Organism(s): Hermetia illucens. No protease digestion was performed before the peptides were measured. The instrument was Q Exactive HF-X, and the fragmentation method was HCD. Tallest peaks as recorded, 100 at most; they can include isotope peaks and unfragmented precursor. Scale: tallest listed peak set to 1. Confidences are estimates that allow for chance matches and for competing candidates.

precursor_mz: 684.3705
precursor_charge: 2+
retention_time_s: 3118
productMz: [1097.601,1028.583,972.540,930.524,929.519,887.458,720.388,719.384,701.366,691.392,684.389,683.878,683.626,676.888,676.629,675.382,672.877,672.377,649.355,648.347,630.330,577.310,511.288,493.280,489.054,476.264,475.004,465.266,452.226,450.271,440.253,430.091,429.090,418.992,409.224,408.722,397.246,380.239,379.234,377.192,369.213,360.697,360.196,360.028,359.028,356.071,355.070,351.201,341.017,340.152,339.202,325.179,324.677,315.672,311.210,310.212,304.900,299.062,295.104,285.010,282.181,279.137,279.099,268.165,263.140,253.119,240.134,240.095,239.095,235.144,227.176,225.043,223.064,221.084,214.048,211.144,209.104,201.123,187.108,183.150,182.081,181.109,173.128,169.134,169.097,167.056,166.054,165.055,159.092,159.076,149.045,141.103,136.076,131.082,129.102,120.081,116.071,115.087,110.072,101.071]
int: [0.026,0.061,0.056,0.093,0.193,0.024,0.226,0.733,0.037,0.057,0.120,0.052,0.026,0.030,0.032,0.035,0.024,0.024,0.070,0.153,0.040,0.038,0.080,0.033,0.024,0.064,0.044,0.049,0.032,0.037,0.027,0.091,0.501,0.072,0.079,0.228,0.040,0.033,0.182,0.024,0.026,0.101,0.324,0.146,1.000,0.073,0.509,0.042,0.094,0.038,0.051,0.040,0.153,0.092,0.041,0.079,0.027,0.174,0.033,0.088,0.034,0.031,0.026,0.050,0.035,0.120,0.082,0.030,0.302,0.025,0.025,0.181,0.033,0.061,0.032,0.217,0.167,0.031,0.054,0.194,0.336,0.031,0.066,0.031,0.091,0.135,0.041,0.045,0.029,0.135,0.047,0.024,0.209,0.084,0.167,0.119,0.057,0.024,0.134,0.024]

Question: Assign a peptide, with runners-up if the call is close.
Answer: HAPAVTAAPIVSAY, 99%

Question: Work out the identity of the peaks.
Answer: imm H 110.07; imm Y 136.08; a2 181.11; y1 182.08; b2 209.10; internal-APA 240.13; y2 253.12; internal-PAV 268.17; internal-API 282.18; internal-PIV 310.21; b7-H2O++ 315.67; b7++ 324.68; b7++ isotope 325.18; internal-APAV 339.20; y3 340.15; b8++ 360.20; b8++ isotope 360.70; internal-PAVT 369.21; b4 377.19; internal-PIVS 397.25; b9++ 408.72; b9++ isotope 409.22; internal-PAVTA 440.25; b10++ 465.27; b5 476.26; internal-PAVTAA 511.29; b6 577.31; b7-H2O 630.33; b7 648.35; b7 isotope 649.36; a8 691.39; b8 719.38; b8 isotope 720.39; b10 929.52; b10 isotope 930.52; b11 1028.58

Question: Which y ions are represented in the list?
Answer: y1, y2 and y3.